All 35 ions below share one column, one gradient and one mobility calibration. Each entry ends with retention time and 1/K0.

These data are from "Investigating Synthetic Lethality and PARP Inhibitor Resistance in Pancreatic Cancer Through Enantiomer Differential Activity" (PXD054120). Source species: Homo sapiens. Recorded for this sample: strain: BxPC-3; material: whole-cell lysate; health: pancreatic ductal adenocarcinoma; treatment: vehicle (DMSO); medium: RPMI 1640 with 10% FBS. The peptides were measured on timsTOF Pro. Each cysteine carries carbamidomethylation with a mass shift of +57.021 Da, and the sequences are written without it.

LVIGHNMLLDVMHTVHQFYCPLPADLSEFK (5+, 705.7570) RT 55.8 min; 1/K0 = 0.959
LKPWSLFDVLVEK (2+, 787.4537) RT 51.5 min; 1/K0 = 1.030
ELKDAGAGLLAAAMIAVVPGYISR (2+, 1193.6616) RT 57.7 min; 1/K0 = 1.271
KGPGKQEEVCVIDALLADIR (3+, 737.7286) RT 47.0 min; 1/K0 = 0.882
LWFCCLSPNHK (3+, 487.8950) RT 33.2 min; 1/K0 = 0.751
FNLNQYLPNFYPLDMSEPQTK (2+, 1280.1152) RT 55.3 min; 1/K0 = 1.283
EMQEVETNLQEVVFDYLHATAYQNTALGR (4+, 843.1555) RT 58.0 min; 1/K0 = 0.990
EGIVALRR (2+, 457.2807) RT 17.8 min; 1/K0 = 0.791
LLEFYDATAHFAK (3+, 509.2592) RT 36.7 min; 1/K0 = 0.803
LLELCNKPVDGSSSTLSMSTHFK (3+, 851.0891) RT 32.7 min; 1/K0 = 1.072
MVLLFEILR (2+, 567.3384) RT 55.9 min; 1/K0 = 0.865
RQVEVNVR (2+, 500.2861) RT 12.7 min; 1/K0 = 0.825
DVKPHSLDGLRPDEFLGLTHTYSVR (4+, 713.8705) RT 39.0 min; 1/K0 = 0.961
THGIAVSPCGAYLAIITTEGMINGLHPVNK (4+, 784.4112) RT 51.7 min; 1/K0 = 1.011
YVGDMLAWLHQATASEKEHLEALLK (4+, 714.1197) RT 53.1 min; 1/K0 = 0.929
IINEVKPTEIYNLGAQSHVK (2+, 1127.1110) RT 30.3 min; 1/K0 = 1.223
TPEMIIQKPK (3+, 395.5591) RT 19.7 min; 1/K0 = 0.726
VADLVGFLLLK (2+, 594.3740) RT 54.7 min; 1/K0 = 0.937
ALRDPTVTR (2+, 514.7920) RT 13.6 min; 1/K0 = 0.815
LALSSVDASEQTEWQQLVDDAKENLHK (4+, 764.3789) RT 45.4 min; 1/K0 = 0.931
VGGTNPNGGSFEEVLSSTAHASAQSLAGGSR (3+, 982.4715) RT 39.6 min; 1/K0 = 1.015
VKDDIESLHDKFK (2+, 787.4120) RT 19.9 min; 1/K0 = 0.993
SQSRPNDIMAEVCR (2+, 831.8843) RT 24.3 min; 1/K0 = 1.015
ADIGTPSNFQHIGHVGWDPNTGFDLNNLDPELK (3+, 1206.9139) RT 46.2 min; 1/K0 = 1.067
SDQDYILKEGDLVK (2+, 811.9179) RT 31.4 min; 1/K0 = 1.066
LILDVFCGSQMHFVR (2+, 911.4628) RT 45.1 min; 1/K0 = 1.158
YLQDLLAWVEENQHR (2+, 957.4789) RT 49.0 min; 1/K0 = 1.196
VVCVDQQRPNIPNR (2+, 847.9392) RT 20.2 min; 1/K0 = 1.052
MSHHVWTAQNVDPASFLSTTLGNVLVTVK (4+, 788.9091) RT 55.4 min; 1/K0 = 0.998
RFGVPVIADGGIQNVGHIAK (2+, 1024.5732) RT 34.2 min; 1/K0 = 1.158
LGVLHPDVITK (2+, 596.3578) RT 26.7 min; 1/K0 = 0.888
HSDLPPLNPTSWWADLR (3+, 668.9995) RT 49.8 min; 1/K0 = 0.831
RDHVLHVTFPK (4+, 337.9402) RT 19.5 min; 1/K0 = 0.685
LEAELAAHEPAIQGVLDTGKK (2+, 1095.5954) RT 32.5 min; 1/K0 = 1.238
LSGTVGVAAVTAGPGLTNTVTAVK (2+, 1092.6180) RT 38.7 min; 1/K0 = 1.336